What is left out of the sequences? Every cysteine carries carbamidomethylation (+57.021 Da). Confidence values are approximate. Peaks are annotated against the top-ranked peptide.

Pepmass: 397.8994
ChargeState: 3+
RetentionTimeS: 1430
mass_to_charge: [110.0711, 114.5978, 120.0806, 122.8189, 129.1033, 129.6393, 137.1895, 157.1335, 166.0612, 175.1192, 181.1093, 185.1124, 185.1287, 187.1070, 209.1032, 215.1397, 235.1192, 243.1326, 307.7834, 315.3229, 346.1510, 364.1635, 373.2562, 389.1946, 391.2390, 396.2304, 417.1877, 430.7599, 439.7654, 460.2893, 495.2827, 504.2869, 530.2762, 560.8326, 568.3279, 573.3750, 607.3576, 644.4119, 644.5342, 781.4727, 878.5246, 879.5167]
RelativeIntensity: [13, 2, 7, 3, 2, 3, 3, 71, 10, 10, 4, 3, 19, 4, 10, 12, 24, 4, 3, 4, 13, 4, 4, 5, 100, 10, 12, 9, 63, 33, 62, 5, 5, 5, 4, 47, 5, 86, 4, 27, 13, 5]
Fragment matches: 110.0711: immonium H | 157.1335: a2 | 175.1192: y1 | 181.1093: internal HA-CO | 185.1287: b2 | 187.1070: internal SV | 209.1032: internal HA | 215.1397: internal LE-CO | 235.1192: internal PH | 243.1326: internal LE | 346.1510: internal EPH-H2O | 364.1635: internal EPH | 373.2562: y3 | 391.2390: y7^2 | 430.7599: y8-H2O^2 | 439.7654: y8^2 | 460.2893: y4 | 495.2827: y9-H2O^2 | 504.2869: y9^2 | 530.2762: b5-H2O | 560.8326: y10^2 | 573.3750: y5 | 644.4119: y6 | 781.4727: y7 | 878.5246: y8
Ranking:
* ALEPHAISVVR (confidence 0.99)
Molecular formula: C53H90N16O15
Theoretical neutral mass: 1190.6772 Da
Error: -0.7 ppm
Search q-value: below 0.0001
Protein: Phosphoglucosamine mutase (glmM, A0A0D8FWV7)
Position in protein: 286-296
Precursor neutral mass: 1190.676 Da
Order not fixed by the main ion series: none

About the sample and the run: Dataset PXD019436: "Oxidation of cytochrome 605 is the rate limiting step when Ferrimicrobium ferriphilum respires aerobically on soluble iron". Source species: Ferrimicrobium acidiphilum DSM 19497. Digestion enzyme: trypsin. These are HCD spectra acquired on Orbitrap Fusion.